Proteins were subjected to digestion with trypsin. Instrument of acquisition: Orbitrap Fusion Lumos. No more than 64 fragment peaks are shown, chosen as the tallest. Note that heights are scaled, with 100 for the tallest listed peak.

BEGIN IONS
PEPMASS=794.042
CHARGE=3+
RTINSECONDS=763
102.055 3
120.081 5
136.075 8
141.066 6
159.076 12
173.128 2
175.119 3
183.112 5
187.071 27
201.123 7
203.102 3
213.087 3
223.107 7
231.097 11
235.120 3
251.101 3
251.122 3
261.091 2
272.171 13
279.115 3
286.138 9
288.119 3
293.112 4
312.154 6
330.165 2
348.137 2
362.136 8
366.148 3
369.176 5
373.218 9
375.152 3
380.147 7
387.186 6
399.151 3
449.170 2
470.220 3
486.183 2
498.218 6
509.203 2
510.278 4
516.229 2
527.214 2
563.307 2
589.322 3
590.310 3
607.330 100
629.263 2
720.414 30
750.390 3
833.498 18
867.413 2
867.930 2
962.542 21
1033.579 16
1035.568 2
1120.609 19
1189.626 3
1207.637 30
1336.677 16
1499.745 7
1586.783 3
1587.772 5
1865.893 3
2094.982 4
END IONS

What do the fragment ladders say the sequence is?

Taking the precursor at m/z 794.042 with its charge of 3+, we get a neutral mass of 2379.104 Da.

y series read C-terminus first; origin at water plus a proton (19.018):
y1 175.119: +156.101 = R
y2 272.171: +97.052 = P
y3 373.218: +101.047 = T
y4 510.278: +137.060 = H
y5 607.330: +97.052 = P
y6 720.414: +113.084 = L/I
y7 833.498: +113.084 = L/I
y8 962.542: +129.044 = E
y9 1033.579: +71.037 = A
y10 1120.609: +87.030 = S
y11 1207.637: +87.028 = S
y12 1336.677: +129.040 = E
y13 1499.745: +163.068 = Y
y14 1586.783: +87.038 = S
y(n) 2094.982: +508.199 = a gap, left open
Gap between the last y ion and the whole peptide (MH+): 285.13 = a gap consistent with E + R, or V + W

The b series goes from the N-terminus, and its starting value is a proton (1.007):
b(n) 187.071: +186.064 = a gap consistent with W, or A + D, or E + G
b(n) 286.138: +99.067 = V
b(n) 387.186: +101.048 = T
b(n) 516.229: +129.043 = E

b 516.229 plus y 1586.783 differs from the neutral mass plus two protons by 278.11 = a gap consistent with D + Y, or F + M

Together the steps give [gap 186.064]VTE[gap 278.11]SYESSAELLPHTPR, with each open stretch written as its mass. Mass does not tell L from I, so L stands for either.

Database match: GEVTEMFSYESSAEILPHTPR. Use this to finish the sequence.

Gap 186.064 -> GE (186.064)
Gap 278.11 -> MF (278.109)
Total: 2379.105 Da calculated, 2379.104 Da from the precursor.

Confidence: 99%
Peak annotations: immonium E at 102.055 | immonium F at 120.081 | immonium Y at 136.075 | a2 at 159.076 | internal VT-CO at 173.128 | y1 at 175.119 | internal VT-H2O at 183.112 | b2 at 187.071 | internal VT at 201.123 | internal TE-CO at 203.102 | internal TE-H2O at 213.087 | internal SY-CO at 223.107 | internal TE at 231.097 | internal PH at 235.120 | internal SY at 251.101 | internal MF-CO at 251.122 | internal EM at 261.091 | y2 at 272.171 | internal MF at 279.115 | b3 at 286.138 | internal SAE at 288.119 | internal YE at 293.112 | internal EVT-H2O at 312.154 | internal EVT at 330.165 | internal MFS-H2O at 348.137 | internal TEM at 362.136 | internal MFS at 366.148 | b4-H2O at 369.176 | y3 at 373.218 | internal ESSA at 375.152 | internal SYE at 380.147 | b4 at 387.186 | b5-H2O at 498.218 | internal TEMF at 509.203 | y4 at 510.278 | b5 at 516.229 | internal FSYE at 527.214 | y5-H2O at 589.322 | y5-NH3 at 590.310 | y5 at 607.330 | b6-H2O at 629.263 | y6 at 720.414 | y7 at 833.498 | y8 at 962.542 | y9 at 1033.579 | y10 at 1120.609 | y11-H2O at 1189.626 | y11 at 1207.637 | y12 at 1336.677 | y13 at 1499.745 | y14 at 1586.783 | y18 at 2094.982